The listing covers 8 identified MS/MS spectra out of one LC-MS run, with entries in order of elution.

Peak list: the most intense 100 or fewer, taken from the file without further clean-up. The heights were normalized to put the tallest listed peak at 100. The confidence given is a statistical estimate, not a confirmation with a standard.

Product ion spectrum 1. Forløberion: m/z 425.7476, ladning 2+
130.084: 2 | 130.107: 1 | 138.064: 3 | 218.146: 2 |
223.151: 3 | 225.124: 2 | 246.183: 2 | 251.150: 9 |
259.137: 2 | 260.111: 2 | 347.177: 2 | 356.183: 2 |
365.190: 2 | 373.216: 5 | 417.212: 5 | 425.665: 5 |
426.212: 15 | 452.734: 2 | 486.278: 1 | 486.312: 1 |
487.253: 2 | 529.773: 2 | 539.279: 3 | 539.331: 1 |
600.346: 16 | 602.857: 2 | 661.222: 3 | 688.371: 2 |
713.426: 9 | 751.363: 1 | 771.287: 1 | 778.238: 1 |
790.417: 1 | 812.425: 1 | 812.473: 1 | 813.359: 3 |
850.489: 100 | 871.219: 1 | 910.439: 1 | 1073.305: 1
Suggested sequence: HINLPTR, high, 99%
Error: -1.7 ppm
Annotated peaks:
223.151 → a2
251.150 → b2
259.137 → y2-NH3
347.177 → b3-H2O
365.190 → b3
373.216 → y3
486.312 → y4
600.346 → y5
713.426 → y6
850.489 → precursor

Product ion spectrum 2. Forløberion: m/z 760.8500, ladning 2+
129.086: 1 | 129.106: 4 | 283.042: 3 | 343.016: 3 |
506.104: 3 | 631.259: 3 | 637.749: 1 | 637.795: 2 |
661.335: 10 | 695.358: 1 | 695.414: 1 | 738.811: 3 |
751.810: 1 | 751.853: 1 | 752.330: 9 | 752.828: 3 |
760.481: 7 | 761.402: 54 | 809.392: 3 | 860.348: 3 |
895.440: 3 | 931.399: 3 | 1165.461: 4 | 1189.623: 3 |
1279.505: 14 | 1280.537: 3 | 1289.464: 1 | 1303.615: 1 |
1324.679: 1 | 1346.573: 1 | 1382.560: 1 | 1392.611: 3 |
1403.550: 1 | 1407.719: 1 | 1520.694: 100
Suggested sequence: KLNC(cam)DNDSVNWR, fairly high, 90%
Error: +1.1 ppm
Annotated peaks:
631.259 → y10-H2O²⁺
661.335 → y5
752.330 → precursor-NH3²⁺
752.828 → precursor-NH3²⁺ iso1
860.348 → b7
1165.461 → y9
1279.505 → y10
1346.573 → b11

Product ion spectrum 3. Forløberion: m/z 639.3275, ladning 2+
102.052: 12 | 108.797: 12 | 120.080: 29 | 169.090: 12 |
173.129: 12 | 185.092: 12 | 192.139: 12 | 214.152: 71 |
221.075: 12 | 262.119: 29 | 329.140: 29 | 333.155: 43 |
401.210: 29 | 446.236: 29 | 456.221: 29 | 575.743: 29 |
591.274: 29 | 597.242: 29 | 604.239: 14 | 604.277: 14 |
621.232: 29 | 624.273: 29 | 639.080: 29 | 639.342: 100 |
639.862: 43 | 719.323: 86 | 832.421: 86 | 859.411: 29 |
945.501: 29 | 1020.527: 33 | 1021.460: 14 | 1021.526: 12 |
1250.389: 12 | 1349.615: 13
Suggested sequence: FNALIAGEEASR, fairly high, 90%
Error: -0.6 ppm
Annotated peaks:
120.080 → immonium F
262.119 → b2
333.155 → b3
446.236 → b4
591.274 → y5
719.323 → y7
832.421 → y8
945.501 → y9

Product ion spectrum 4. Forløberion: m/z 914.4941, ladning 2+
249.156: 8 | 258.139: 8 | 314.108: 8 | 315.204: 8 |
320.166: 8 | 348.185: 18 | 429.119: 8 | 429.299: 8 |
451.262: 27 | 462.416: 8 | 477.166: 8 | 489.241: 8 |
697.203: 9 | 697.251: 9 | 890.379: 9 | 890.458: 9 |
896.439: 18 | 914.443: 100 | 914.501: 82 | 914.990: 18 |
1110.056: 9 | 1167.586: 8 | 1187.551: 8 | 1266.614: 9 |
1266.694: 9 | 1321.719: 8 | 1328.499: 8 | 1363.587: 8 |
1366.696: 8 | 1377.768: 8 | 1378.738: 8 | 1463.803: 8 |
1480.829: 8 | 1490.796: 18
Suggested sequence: SHLITQSETGLVTISGGK, fairly high, 90%
Error: -0.1 ppm
Annotated peaks:
320.166 → b3-H2O
348.185 → y4
451.262 → b4
896.439 → b8
1167.586 → b11
1490.796 → y15

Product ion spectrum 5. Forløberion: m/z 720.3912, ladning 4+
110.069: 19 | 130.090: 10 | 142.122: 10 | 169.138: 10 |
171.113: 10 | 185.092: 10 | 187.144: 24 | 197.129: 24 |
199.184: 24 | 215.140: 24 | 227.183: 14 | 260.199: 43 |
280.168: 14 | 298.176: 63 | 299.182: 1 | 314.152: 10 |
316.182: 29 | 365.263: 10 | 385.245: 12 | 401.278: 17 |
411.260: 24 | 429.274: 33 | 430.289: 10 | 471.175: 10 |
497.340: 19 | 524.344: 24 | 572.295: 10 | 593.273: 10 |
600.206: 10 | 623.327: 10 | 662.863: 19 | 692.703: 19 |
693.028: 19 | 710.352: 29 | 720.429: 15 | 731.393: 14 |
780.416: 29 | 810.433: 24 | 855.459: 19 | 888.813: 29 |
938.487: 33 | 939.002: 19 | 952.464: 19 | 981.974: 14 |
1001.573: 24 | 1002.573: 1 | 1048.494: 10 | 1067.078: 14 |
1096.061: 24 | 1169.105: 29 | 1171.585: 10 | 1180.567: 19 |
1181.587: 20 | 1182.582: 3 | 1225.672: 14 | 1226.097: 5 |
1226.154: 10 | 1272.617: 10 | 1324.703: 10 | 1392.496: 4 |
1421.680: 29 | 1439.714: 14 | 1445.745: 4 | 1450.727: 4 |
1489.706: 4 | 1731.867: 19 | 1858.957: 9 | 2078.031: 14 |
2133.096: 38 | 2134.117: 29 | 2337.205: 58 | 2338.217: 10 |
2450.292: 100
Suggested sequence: LTTIIGFGSLQQGTHSVHGAALKADDIK, fairly high, 90%
Error: +0.3 ppm
Annotated peaks:
110.069 → immonium H
171.113 → int(IG)
187.144 → a2
197.129 → b2-H2O
215.140 → b2
260.199 → y2
298.176 → b3-H2O
299.182 → b3-H2O iso1
316.182 → b3
385.245 → int(TIIG)
401.278 → a4
411.260 → b4-H2O
429.274 → b4
524.344 → b5-H2O
662.863 → y13²⁺
692.703 → y20³⁺
693.028 → b21³⁺
731.393 → y14²⁺
810.433 → y16²⁺
888.813 → y26³⁺
938.487 → y18²⁺
1001.573 → y10
1002.573 → y10 iso1
1067.078 → y21²⁺
1169.105 → y23²⁺
1225.672 → y24²⁺
1324.703 → y13
1858.957 → y18-NH3
2133.096 → y21
2134.117 → y21 iso1
2337.205 → y23
2338.217 → y23 iso1
2450.292 → y24

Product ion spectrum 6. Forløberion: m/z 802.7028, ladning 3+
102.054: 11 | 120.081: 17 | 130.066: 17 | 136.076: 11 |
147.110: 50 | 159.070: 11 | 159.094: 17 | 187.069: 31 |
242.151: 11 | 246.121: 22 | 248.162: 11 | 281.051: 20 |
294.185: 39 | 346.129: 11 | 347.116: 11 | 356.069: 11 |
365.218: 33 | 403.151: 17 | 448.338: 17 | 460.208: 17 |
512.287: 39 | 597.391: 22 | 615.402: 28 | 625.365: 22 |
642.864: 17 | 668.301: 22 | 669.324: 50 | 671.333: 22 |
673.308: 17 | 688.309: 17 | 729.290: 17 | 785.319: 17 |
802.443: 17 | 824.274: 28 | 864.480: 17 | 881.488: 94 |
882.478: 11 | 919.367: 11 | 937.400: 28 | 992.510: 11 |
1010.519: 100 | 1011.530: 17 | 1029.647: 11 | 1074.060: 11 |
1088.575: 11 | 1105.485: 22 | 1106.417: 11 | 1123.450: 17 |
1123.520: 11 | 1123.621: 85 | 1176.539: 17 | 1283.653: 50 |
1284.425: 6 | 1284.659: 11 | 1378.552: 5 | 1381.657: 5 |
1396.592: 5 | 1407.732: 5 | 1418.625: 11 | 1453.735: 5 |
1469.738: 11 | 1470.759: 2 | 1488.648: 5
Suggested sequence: GETDEEYLWC(cam)IEQQLFAFK, high, 99%
Error: -0.8 ppm
Annotated peaks:
102.054 → immonium E
120.081 → immonium F
136.076 → immonium Y
147.110 → y1
159.094 → immonium W
187.069 → b2
242.151 → int(QL)
294.185 → y2
347.116 → int(WC(cam))
365.218 → y3
403.151 → b4
512.287 → y4
625.365 → y5
881.488 → y7
919.367 → b8-H2O
992.510 → y8-H2O
1010.519 → y8
1011.530 → y8 iso1
1123.450 → b9
1123.621 → y9
1283.653 → y10
1284.659 → y10 iso1
1378.552 → b11-H2O
1396.592 → b11
1469.738 → y11

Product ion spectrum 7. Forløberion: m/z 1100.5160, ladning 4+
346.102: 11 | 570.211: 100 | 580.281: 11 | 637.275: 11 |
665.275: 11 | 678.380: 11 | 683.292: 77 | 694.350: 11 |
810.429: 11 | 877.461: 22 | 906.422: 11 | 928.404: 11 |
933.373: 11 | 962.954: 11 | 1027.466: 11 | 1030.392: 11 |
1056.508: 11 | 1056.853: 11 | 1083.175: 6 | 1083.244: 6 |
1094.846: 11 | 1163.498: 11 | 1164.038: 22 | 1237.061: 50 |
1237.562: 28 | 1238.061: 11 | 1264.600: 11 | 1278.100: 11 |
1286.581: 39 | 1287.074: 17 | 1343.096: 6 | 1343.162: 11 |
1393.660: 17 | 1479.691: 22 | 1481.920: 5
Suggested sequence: (pyro)-QLDDDLYSAIDPLGNTLVFSNAENPFSSQHYSSPEEFLR, fairly high, 90%
Error: +2.5 ppm
Annotated peaks:
570.211 → b5
665.275 → b6-H2O
683.292 → b6
933.373 → b8
962.954 → y16²⁺
1027.466 → y17²⁺
1056.508 → y28³⁺
1094.846 → y29³⁺
1237.061 → y21²⁺
1237.562 → y21²⁺ iso1
1238.061 → y21²⁺ iso2
1264.600 → y10
1278.100 → y22-NH3²⁺
1286.581 → y22²⁺
1287.074 → y22²⁺ iso1
1393.660 → y24²⁺
1479.691 → y12

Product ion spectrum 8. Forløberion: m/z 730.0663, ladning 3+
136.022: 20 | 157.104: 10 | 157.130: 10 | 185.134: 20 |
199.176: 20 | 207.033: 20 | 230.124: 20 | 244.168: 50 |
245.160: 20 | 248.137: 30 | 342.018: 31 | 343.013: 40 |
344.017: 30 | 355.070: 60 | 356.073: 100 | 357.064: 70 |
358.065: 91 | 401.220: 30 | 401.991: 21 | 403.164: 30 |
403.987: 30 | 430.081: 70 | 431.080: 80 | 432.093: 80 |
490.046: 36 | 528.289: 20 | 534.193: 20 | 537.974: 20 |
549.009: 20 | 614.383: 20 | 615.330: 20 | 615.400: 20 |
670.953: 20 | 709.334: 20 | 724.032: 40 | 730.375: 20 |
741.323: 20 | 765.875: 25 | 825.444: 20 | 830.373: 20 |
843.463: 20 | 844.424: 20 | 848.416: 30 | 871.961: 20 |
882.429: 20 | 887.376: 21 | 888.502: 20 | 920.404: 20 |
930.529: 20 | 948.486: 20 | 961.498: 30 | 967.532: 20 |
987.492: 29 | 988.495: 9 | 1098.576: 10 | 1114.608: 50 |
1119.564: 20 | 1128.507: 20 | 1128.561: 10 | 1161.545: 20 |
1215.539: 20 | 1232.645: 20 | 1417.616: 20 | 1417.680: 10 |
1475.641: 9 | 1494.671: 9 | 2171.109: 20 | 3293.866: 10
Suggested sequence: EYQIVTNILSALNDTGIVPK, fairly high, 90%
Error: -0.7 ppm
Annotated peaks:
244.168 → y2
403.164 → b3-H2O
614.383 → y6
825.444 → y8-H2O
843.463 → y8
848.416 → b7
961.498 → b8
1114.608 → y11
1232.645 → b11

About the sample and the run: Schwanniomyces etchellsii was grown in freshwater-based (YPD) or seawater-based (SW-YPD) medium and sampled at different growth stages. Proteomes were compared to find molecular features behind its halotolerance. Cells lysed, protein cleaned on 1D SDS-PAGE gel, trypsin digestion; nanoLC C18, 45 min gradient, TripleTOF 6600plus in SWATH mode, spectral library from gel slices. Sample conditions: organism: Schwanniomyces etchellsii; strain: CECT 11406; material: yeast cells. Digest: trypsin. MS/MS acquired on TripleTOF 6600+.